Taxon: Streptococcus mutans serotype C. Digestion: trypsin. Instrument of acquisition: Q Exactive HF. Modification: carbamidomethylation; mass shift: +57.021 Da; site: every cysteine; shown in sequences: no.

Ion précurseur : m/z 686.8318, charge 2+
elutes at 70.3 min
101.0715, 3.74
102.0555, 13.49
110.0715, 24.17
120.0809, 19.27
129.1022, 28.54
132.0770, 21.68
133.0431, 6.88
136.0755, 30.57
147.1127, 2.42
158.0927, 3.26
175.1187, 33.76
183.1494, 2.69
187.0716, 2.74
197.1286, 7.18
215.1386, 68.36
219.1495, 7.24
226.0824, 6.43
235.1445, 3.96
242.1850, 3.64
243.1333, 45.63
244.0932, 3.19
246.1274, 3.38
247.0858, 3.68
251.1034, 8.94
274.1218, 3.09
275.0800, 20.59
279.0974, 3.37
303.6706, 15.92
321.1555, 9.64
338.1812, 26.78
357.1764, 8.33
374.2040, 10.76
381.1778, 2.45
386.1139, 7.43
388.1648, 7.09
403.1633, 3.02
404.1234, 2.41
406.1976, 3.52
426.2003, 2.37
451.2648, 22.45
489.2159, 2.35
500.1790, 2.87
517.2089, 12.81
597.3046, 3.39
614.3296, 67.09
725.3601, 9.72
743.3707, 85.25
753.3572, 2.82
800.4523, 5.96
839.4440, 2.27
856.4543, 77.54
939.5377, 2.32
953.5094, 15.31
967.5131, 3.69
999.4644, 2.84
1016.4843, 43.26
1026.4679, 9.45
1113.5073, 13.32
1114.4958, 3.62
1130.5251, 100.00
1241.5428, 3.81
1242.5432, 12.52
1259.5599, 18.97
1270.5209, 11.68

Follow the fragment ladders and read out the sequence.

The neutral mass of the precursor (m/z 686.8318, 2+) is 1371.649 Da.

Reading the y ions from the C-terminus, with water plus a proton (19.018) as the start:
y1 175.1187: +156.1009 = R
y2 338.1812: +163.0625 = Y
y3 451.2648: +113.0836 = L/I
y4 614.3296: +163.0648 = Y
y5 743.3707: +129.0411 = E
y6 856.4543: +113.0836 = L/I
y7 1016.4843: +160.0300 = C(+57.02)
y8 1130.5251: +114.0408 = N
y9 1259.5599: +129.0348 = E
MH+ minus the last y ion: 113.10 = L/I

b series from the N-terminal end, starting value H+ (1.007):
b2 243.1333: +242.1260 = tentatively E + L/I, or K + N, order unknown
b3 357.1764: +114.0431 = N
b4 517.2089: +160.0325 = C(+57.02)

Record: peptide LENCLEYLYR, matched; mass 1371.649 Da, calculated. Telling L from I takes more than these masses.

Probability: 99%
Fragment ions:
102.0555 → immonium E
133.0431 → immonium C(cam)
136.0755 → immonium Y
158.0927 → y1-NH3
175.1187 → y1
215.1386 → a2
226.0824 → int EN-H2O
243.1333 → b2
244.0932 → int EN
246.1274 → int CL-CO
247.0858 → int NC-CO
274.1218 → int CL
275.0800 → int NC
321.1555 → y2-NH3
338.1812 → y2
357.1764 → b3
386.1139 → int ENC-H2O
388.1648 → int NCL
403.1633 → int CLE
404.1234 → int ENC
406.1976 → int LEY
451.2648 → y3
500.1790 → b4-NH3
517.2089 → b4
597.3046 → y4-NH3
614.3296 → y4
725.3601 → y5-H2O
743.3707 → y5
856.4543 → y6
999.4644 → y7-NH3
1016.4843 → y7
1113.5073 → y8-NH3
1130.5251 → y8
1242.5432 → y9-NH3
1259.5599 → y9